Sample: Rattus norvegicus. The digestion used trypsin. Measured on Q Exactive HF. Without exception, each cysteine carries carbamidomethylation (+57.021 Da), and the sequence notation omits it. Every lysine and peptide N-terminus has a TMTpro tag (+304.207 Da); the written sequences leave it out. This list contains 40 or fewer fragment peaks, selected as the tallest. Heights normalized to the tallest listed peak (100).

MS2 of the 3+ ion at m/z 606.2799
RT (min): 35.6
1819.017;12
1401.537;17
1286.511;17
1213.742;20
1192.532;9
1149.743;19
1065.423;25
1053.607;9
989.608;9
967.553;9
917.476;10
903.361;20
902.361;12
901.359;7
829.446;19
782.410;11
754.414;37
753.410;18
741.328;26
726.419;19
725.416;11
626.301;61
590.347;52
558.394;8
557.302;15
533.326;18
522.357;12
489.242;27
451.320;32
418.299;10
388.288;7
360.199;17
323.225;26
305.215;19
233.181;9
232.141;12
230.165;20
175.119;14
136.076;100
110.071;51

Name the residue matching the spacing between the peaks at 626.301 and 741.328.
Gap of 115.027 observed, consistent with residue mass 115.027 for aspartate (D).

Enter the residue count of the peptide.
It contains 12 residues.

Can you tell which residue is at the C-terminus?
The residue is arginine (R).

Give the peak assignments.
y1 = 175.119, y2 = 232.141, y3 = 360.199, y4 = 489.242, y5 = 626.301, y6 = 741.328, y7 = 901.359, b1 = 418.299, b2 = 533.326, b3 = 590.347, b4 = 753.410, a4 = 725.416, imm. H = 110.071, imm. Y = 136.076, cleaved tag = 305.215

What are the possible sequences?
LDGYYCDHEQGR (very high, 99%)

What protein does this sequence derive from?
ADAM metallopeptidase domain 11 (Adam11, D4A6U1), residues 495 to 506.